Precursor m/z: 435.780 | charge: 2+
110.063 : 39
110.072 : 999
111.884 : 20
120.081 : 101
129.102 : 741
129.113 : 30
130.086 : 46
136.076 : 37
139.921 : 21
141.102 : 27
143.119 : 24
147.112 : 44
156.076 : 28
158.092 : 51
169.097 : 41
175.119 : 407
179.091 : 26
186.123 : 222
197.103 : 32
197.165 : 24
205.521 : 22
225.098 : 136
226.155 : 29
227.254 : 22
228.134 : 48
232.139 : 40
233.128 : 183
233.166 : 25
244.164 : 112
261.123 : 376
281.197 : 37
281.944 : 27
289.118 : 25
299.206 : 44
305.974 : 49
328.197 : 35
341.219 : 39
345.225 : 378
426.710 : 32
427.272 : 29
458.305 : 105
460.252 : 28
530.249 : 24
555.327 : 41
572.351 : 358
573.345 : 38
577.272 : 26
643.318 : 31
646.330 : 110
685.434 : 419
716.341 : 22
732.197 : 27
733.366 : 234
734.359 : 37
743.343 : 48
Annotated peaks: [(685.43, "y6"), (175.12, "y1"), (345.23, "y3"), (572.35, "y5"), (186.12, "b2"), (458.31, "y4"), (158.09, "y1-NH3"), (299.21, "b3"), (169.10, "b2-NH3"), (555.33, "y5-NH3"), (232.14, "y2"), (341.22, "internal INL"), (281.20, "b3-H2O"), (328.20, "y3-NH3"), (129.11, "immonium R"), (427.27, "prec-NH3 2+")]
Proposed peptides:
1) GKINLIGR (99%)
Modified residues: none
Protein's organism: Homo sapiens
Order not shown by the fragments: G1-K2

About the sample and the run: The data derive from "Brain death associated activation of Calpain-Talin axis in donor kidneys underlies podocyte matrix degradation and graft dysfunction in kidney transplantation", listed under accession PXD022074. The analysed material came from Homo sapiens. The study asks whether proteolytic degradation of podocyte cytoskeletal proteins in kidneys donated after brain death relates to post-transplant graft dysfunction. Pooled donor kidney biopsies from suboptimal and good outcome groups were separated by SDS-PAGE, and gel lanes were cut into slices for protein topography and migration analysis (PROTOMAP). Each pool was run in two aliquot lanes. Sample details: run type: fraction series; material: kidney cortex biopsy, pooled; fraction: gel slice 08. The peptides result from digestion with trypsin. What were the spectra measured on? Q Exactive HF.